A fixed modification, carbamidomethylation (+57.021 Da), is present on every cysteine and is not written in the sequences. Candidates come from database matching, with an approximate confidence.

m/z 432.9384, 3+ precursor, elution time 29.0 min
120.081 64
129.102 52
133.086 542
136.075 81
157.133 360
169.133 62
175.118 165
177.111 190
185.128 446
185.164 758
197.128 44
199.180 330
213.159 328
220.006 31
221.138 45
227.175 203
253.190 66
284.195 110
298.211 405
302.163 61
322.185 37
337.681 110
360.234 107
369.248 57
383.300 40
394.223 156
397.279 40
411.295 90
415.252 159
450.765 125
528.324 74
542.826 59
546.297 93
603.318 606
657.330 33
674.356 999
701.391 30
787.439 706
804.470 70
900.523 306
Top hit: VLAIILAGGEGKR
Estimated probability: 0.99
Molecular formula: C58H105N17O16; Calculated mass: 1295.7925 Da; Precursor mass error: +0.7 ppm; Explained intensity: 80%; Bonds covered: 9 of 12; Observed mass: 1295.793 Da; Residues whose order the peaks leave open: V1-L2, G9-E10, G11-K12
Fragment assignments:
120.081 64 none
129.102 52 none
133.086 542 none
136.075 81 none
157.133 360 int(LA-CO)
169.133 62 none
175.118 165 y1
177.111 190 none
185.128 446 int(LA)
185.164 758 a2
197.128 44 none
199.180 330 int(II-CO)
213.159 328 b2
220.006 31 none
221.138 45 none
227.175 203 int(II)
253.190 66 none
284.195 110 b3
298.211 405 int(LAI)
302.163 61 y6++
322.185 37 none
337.681 110 y7++
360.234 107 y3
369.248 57 none
383.300 40 none
394.223 156 y8++
397.279 40 b4
411.295 90 int(LAII)
415.252 159 none
450.765 125 y9++
528.324 74 none
542.826 59 y11++
546.297 93 y5
603.318 606 y6
657.330 33 y7-NH3
674.356 999 y7
701.391 30 none
787.439 706 y8
804.470 70 none
900.523 306 y9

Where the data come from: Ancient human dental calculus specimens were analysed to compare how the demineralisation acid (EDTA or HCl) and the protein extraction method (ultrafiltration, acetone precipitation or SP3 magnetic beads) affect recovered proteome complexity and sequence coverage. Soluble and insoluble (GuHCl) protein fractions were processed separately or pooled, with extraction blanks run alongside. The sample: organism: Homo sapiens; material: ancient dental calculus; protein fraction: insoluble (GuHCl). Digestion: trypsin.